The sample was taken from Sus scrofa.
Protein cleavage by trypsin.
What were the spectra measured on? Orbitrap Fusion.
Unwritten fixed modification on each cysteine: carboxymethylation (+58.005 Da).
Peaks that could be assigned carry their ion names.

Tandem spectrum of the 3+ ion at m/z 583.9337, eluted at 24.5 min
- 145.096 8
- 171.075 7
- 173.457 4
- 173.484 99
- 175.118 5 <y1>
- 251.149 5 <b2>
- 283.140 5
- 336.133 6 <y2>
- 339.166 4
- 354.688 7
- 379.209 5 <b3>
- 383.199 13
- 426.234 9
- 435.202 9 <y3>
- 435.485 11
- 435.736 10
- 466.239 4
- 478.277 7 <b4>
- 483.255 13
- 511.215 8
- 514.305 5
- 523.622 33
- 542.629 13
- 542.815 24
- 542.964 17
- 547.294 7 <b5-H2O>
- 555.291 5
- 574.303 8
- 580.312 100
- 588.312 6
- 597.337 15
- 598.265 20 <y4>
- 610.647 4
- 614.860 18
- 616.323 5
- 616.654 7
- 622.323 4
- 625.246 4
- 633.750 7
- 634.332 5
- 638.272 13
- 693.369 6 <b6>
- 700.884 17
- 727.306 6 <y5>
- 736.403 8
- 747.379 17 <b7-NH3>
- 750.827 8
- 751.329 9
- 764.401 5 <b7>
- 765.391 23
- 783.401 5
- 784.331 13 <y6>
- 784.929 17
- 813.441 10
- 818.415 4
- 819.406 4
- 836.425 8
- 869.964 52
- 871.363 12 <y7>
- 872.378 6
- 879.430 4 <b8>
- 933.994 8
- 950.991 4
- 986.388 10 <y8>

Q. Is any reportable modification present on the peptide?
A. No, none.

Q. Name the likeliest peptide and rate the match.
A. LHQVSQADSGEYVCR (99%)

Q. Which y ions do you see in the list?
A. y1, y2, y3, y4, y5, y6, y7 and y8.

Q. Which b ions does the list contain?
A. b2, b3, b4, b6, b7 and b8.